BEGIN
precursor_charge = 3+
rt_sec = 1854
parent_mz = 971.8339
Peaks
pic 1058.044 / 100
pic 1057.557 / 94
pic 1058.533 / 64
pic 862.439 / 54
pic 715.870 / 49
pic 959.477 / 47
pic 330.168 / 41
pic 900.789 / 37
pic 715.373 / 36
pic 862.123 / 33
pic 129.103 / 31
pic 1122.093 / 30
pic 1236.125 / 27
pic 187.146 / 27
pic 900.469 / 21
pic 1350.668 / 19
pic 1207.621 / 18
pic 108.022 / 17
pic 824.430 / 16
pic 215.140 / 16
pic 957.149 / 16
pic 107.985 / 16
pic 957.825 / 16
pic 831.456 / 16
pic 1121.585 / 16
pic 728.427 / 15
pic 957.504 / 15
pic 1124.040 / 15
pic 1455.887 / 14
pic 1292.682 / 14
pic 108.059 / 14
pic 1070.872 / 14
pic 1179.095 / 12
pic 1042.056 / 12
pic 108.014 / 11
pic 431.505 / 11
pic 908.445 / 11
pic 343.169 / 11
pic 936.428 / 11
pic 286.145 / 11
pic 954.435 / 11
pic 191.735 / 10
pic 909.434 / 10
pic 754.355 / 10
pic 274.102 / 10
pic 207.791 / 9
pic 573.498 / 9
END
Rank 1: TLDIGGDKPVPYLDTPREDNPFLGQR - 90%
Elemental formula: C129H201N35O42
Monoisotopic mass: 2912.4668 Da
Precursor error: +4.5 ppm
Explained intensity: 41%
Cleavages seen: 10 of 25
From protein: Phosphoenolpyruvate--protein phosphotransferase (ptsP, A0A4V0YR48)
Location: 598-623
Precursor neutral mass: 2912.480 Da
Order taken from the database: T1-L2, P9-V10, P11-D14, T15-D19, N20-R26
What each peak is: y7 (831.46), y12^2+ (715.37), y16^2+ (959.48), y18^2+ (1057.56), y19^2+ (1121.59), y20^2+ (1179.10), y21^2+ (1207.62), y22^2+ (1236.13), y23^2+ (1292.68), b2 (215.14), b3 (330.17), y3-NH3 (343.17), a2 (187.15), y12^2+ isotope (715.87), y19^2+ isotope (1122.09)

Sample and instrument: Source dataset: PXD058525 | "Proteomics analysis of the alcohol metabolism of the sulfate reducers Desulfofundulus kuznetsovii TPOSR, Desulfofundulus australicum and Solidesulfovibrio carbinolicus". The sample: material: cells; genotype: wild type; treatment: electron donor: ethanol; dose: 20 mM; medium: sulfate basal medium with cobalt and vitamin B12; time: mid-exponential phase. Cleaved with trypsin. How were the spectra acquired? On Orbitrap Exploris 480, using HCD.